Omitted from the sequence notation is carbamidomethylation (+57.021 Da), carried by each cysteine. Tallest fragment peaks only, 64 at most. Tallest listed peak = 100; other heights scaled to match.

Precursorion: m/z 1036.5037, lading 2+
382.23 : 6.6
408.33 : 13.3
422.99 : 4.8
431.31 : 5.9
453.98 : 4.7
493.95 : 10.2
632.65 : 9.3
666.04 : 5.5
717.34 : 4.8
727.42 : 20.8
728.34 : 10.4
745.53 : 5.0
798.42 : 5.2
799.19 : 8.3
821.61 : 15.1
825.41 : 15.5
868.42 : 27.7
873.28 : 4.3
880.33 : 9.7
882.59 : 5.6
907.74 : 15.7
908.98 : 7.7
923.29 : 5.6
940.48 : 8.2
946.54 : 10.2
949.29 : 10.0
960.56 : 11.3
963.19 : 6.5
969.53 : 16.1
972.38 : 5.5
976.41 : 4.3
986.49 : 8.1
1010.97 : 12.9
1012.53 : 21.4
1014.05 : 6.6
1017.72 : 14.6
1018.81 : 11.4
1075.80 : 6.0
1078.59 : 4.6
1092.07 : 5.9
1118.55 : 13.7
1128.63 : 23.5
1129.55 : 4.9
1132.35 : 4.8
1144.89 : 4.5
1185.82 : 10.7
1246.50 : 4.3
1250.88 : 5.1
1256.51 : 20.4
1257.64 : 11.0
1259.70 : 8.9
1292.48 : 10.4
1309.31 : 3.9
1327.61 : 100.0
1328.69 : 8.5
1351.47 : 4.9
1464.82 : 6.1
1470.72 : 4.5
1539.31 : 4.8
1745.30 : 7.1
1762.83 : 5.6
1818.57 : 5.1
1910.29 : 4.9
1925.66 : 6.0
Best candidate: SDEVNTVAQSTNFANALYK
Certainty: 99%
Competing matches: none close
Modifications: none | Bond coverage: 11 of 18 | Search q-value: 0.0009 | Species: Serendipita vermifera | Precursor neutral mass: 2070.993 Da | Order taken from the database: S1-V4, N5-V7, S10-T11, F13-A14
Identified fragments: 422.99 y3 | 431.31 b4 | 493.95 y4 | 717.34 a7 | 727.42 b7-H2O | 798.42 b8-H2O | 799.19 b8-NH3 | 821.61 y15^2 | 923.29 y8-NH3 | 940.48 y8 | 1128.63 y10 | 1129.55 y10 iso1 | 1132.35 b11 | 1246.50 b12 | 1256.51 y11 | 1257.64 y11 iso1 | 1327.61 y12 | 1328.69 y12 iso1 | 1464.82 b14 | 1762.83 b17 | 1925.66 b18

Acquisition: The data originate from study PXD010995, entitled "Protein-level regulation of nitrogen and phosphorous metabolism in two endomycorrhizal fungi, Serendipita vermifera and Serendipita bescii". Sample source (organism): Serendipita vermifera MAFF 305830. Conditions of this sample: method: 2D LC-MS/MS, LTQ Orbitrap. Digestion of the proteins employed trypsin. Fragment masses are of low resolution, good to about 0.5 m/z.